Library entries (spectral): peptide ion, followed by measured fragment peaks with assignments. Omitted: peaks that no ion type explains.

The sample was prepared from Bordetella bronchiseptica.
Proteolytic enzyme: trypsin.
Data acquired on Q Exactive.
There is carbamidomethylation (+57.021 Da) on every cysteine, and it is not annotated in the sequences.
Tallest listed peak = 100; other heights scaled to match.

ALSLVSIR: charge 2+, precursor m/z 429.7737
1) 674.415; 77 = y6+
2) 587.387; 14 = y5+
3) 474.303; 26 = y4+
4) 375.235; 17 = y3+
5) 271.177; 5 = y2-NH3+
6) 254.149; 12 = b3-H2O+
7) 201.123; 24 = int(LS)
8) 185.128; 20 = b2+
9) 183.112; 9 = int(LS-H2O)
10) 175.119; 31 = y1+
11) 173.128; 33 = int(LS-CO)
12) 158.092; 13 = y1-NH3+
13) 157.133; 100 = a2+
Certainty: 0.99

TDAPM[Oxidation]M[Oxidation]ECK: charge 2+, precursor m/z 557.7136
1) 898.347; 13 = y7+
2) 827.305; 22 = y6+
3) 763.309; 30 = y6-CH4SO+
4) 730.260; 10 = y5+
5) 666.258; 16 = y5-CH4SO+
6) 307.143; 10 = y2+
7) 245.096; 9 = int(PM[Oxidation])
8) 217.082; 100 = b2+
9) 189.087; 35 = a2+
10) 147.113; 15 = y1+
11) 129.103; 26 = y1-H2O+
Certainty: 0.99

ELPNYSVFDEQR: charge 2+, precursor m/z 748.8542
1) 1254.578; 40 = y10+
2) 1157.523; 48 = y9+
3) 1140.490; 15 = y9-NH3+
4) 1043.476; 66 = y8+
5) 880.415; 100 = y7+
6) 793.384; 51 = y6+
7) 694.317; 83 = y5+
8) 547.247; 33 = y4+
9) 462.199; 13 = int(PNYS)
10) 432.220; 52 = y3+
11) 375.165; 37 = int(PNY)
12) 303.178; 52 = y2+
13) 286.150; 10 = y2-NH3+
14) 243.134; 15 = b2+
15) 215.139; 94 = a2+
16) 175.119; 76 = y1+
17) 158.092; 17 = y1-NH3+
18) 136.076; 32 = Imm-Y
19) 120.081; 28 = Imm-F
20) 102.055; 12 = a1+
21) 101.071; 14 = Imm-Q
Certainty: 0.99

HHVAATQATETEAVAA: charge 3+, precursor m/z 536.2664
1) 917.471; 13 = b9+
2) 816.411; 28 = b8+
3) 745.380; 28 = b7+
4) 617.323; 18 = b6+
5) 599.307; 16 = b6-H2O+
6) 565.273; 21 = b11-H2O++
7) 516.264; 32 = b5+
8) 450.229; 17 = b9-H2O++
9) 445.231; 15 = b4+
10) 408.711; 14 = b8++
11) 374.192; 19 = b3+
12) 356.184; 21 = b3-H2O+
13) 302.135; 30 = int(ATE)
14) 300.155; 18 = b6-H2O++
15) 284.123; 13 = int(ATE-H2O)
16) 275.125; 50 = b2+
17) 161.092; 99 = y2+
18) 110.072; 100 = Imm-H
19) 102.055; 39 = Imm-E
20) 101.072; 37 = Imm-Q
Certainty: 0.99